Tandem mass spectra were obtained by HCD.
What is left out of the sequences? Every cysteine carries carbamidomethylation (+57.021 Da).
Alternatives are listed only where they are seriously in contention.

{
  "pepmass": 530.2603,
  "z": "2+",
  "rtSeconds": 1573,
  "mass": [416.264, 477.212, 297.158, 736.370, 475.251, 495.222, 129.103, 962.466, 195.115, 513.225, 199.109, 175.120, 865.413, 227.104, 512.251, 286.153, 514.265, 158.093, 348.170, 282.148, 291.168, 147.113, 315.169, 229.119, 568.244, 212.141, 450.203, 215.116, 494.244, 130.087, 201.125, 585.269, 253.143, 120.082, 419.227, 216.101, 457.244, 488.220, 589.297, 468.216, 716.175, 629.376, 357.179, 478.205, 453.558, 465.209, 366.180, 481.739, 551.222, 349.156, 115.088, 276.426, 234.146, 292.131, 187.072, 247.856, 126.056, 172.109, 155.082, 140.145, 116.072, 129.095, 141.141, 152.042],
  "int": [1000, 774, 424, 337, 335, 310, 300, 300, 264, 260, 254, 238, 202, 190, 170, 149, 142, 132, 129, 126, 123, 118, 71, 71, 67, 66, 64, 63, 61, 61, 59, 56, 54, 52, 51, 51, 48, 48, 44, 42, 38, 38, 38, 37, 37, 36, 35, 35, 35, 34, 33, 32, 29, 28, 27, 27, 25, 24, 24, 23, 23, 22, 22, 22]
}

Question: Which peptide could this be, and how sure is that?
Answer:
* PPEFNPSGSK	0.99

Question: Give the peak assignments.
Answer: {"y1": 147.113, "y2": 234.146, "y3": 291.168, "y5": 475.251, "y6": 589.297, "y7": 736.370, "y8": 865.413, "y9": 962.466, "y9++": 481.739, "b2": 195.115, "b5": 585.269, "y1-H2O": 129.103, "y1-NH3": 130.087, "y5-H2O": 457.244, "b5-NH3": 568.244, "internal-PEFN": 488.220, "imm. F": 120.082}

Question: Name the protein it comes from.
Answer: General transcription factor IIH subunit 3 (GTF2H3, Q13889), residues 88 to 97.

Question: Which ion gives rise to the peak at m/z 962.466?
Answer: The peak at m/z 962.466 comes from y9, that is, the last 9 residues (PEFNPSGSK), charge 1+.